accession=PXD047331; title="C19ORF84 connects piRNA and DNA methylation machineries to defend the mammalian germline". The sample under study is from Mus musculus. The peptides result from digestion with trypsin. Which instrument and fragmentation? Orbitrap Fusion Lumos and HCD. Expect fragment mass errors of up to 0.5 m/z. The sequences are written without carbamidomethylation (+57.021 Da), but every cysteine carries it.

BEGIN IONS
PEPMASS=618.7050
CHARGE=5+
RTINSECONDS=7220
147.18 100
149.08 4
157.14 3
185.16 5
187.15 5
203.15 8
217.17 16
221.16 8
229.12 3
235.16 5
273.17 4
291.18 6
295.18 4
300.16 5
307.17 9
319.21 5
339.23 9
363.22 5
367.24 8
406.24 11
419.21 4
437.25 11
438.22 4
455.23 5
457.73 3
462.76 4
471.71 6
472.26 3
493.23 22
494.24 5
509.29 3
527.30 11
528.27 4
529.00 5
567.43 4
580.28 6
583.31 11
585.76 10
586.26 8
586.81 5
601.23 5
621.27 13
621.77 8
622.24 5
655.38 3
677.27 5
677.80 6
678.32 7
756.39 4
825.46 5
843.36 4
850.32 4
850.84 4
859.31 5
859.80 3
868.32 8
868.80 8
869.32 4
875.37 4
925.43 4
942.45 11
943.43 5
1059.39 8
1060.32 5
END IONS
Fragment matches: 319.21 y3 | 406.24 y4 | 493.23 y5 | 580.28 y6 | 677.27 y7 | 339.23 y7^2 | 655.38 b5 | 756.39 b6 | 843.36 b7 | 585.76 b10^2 | 621.27 b11^2 | 157.14 y1-H2O | 367.24 a3 | 942.45 b8 or y27^3 | 494.24 y5+i
Putative IDs:
#1 KHEFLTSVLDALSTDM(+15.99)VHAVSDPSSSSGR: confident
PTMs: oxidation on M16 | Calculated monoisotopic mass: 3088.4771 Da | Mass error: +3.7 ppm | Share of listed intensity explained: 24% | Bonds covered: 10 of 28 | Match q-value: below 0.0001 | From protein: SPARC-related modular calcium-binding protein 2 (Smoc2, Q8CD91) | Order not fixed by the main ion series: K1-L5, V8-D10, L12-D22, S27-R29